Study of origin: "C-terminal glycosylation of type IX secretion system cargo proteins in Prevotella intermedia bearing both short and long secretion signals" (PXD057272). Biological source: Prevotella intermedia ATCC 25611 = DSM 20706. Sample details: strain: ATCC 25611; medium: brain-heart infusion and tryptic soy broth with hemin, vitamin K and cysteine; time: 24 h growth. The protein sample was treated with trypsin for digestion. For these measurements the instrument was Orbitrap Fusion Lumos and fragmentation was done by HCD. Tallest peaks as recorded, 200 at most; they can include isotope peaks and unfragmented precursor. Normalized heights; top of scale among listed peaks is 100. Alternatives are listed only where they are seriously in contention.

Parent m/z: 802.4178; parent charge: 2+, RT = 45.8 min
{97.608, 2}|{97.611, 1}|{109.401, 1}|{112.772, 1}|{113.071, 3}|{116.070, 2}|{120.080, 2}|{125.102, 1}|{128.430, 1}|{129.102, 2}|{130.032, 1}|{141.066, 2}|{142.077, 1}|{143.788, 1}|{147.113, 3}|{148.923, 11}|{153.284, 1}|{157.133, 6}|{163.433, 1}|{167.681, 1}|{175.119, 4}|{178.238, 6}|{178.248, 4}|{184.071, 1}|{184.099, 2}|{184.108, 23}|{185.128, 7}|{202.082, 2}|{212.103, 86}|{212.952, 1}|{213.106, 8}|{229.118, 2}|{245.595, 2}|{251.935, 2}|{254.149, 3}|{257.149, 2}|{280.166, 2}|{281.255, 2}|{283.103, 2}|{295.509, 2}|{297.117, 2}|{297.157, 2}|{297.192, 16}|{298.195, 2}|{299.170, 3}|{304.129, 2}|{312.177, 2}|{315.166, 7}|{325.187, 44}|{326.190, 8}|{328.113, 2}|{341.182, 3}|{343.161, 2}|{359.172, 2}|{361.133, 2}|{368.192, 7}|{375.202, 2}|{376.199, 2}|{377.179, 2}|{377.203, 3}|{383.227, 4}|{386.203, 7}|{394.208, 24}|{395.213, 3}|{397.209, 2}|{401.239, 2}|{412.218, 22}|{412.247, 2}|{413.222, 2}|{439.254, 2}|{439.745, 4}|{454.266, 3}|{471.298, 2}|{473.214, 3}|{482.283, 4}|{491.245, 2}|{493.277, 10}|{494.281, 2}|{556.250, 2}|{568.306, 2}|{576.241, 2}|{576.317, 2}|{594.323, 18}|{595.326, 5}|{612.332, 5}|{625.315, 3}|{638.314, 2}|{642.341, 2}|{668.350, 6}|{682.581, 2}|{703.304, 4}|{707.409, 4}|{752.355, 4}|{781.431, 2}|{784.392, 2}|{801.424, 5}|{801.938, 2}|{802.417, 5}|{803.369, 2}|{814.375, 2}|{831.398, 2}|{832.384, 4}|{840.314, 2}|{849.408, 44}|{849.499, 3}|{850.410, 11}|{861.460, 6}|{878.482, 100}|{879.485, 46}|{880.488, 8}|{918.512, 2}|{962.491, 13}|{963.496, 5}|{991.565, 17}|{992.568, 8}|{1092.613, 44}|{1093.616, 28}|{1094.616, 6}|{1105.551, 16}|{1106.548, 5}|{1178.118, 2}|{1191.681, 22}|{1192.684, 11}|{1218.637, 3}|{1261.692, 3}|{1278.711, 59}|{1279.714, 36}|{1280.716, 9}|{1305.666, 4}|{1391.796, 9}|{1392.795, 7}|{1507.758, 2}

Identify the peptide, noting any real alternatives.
{"ALNSLE(+14.02)LPNFNTEK": "very likely"}

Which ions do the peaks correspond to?
120.080 (immonium F); 129.102 (y1-H2O); 147.113 (y1); 157.133 (a2); 185.128 (b2); 299.170 (b3); 368.192 (b4-H2O); 377.203 (y3); 386.203 (b4); 491.245 (y4); 625.315 (b6-NH3); 638.314 (y5); 642.341 (b6); 752.355 (y6); 802.417 (p++); 831.398 (y7-H2O); 832.384 (y7-NH3); 849.408 (y7); 850.410 (y7 M+1); 962.491 (y8); 963.496 (y8 M+1); 1105.551 (y9); 1106.548 (y9 M+1); 1218.637 (y10); 1305.666 (y11)

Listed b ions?
b2, b3, b4 and b6.